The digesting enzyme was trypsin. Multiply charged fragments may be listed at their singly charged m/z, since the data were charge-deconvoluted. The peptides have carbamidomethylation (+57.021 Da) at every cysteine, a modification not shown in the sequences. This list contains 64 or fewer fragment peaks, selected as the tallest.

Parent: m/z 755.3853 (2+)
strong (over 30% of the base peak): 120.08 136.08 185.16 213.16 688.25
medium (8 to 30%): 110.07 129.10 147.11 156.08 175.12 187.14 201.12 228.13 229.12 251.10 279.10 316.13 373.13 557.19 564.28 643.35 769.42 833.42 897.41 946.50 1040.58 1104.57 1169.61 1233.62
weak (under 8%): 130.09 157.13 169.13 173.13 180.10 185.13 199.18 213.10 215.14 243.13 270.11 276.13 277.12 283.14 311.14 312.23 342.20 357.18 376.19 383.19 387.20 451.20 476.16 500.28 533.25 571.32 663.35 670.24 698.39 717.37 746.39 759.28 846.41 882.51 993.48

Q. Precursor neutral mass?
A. 1508.756 Da, which is the difference m/z − 1.00728 multiplied by 2.

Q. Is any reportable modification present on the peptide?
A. Yes, it carries oxidation on M8 and oxidation on M11.

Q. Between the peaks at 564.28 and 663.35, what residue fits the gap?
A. The spacing comes out at 99.07. That corresponds to valine (V), residue mass 99.07.

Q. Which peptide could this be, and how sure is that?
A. VIEGTLSM[Oxidation]VLM[Oxidation]ER 99%

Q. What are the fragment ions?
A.
ion	m/z
y1	175.12
a2	185.16
b2	213.16
b3	342.20
y3-64	387.20
y3	451.20
y4-64	500.28
y4	564.28
y5	663.35
parent-18^2	746.39
y7-64	833.42
y7	897.41
b9	946.50
y8-17	993.48
y10-64	1104.57
y11-64	1233.62

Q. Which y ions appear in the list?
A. y1, y3, y4, y5 and y7.

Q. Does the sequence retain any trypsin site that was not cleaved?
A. No missed sites.

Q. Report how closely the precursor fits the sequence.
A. The m/z should be 755.3862 in theory, so the error is -1.2 ppm.

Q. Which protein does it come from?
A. Tyrosine-protein kinase receptor (LOC118270523, A0A9R0DWM3, Spodoptera frugiperda), residues 57 to 69; it is shared, with other genes numbering 1.